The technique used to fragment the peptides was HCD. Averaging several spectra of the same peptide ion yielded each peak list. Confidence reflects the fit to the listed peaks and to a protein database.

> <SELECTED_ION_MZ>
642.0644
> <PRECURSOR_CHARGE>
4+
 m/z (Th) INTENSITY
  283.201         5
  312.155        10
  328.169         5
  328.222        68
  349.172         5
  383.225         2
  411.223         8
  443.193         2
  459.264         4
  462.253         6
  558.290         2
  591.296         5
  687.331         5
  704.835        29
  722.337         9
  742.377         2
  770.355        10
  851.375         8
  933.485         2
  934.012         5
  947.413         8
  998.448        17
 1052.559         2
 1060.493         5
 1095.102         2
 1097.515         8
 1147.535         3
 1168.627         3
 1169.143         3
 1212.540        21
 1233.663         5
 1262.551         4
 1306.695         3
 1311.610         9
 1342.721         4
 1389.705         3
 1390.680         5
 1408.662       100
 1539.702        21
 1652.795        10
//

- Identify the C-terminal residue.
  That is lysine (K).

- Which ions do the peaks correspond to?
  [(349.172, "y3"), (462.253, "y4"), (591.296, "y5"), (722.337, "y6"), (851.375, "y7"), (998.448, "y8"), (1097.515, "y9"), (1212.540, "y10"), (1311.610, "y11"), (1408.662, "y12"), (704.835, "y12²⁺"), (1539.702, "y13"), (770.355, "y13²⁺"), (1652.795, "y14"), (312.155, "int PVD"), (328.169, "int MPV"), (328.222, "int TII"), (411.223, "int PVDV"), (443.193, "int MPVD"), (459.264, "int TIIM"), (558.290, "int PVDVF"), (687.331, "int PVDVFE")]

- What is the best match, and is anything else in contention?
  M[+15.9949]LM[+15.9949]YKTIIMPVDVFEMELSDK - high

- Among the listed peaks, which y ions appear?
  y3, y4, y5, y6, y7, y8, y9, y10, y11, y12, y13 and y14.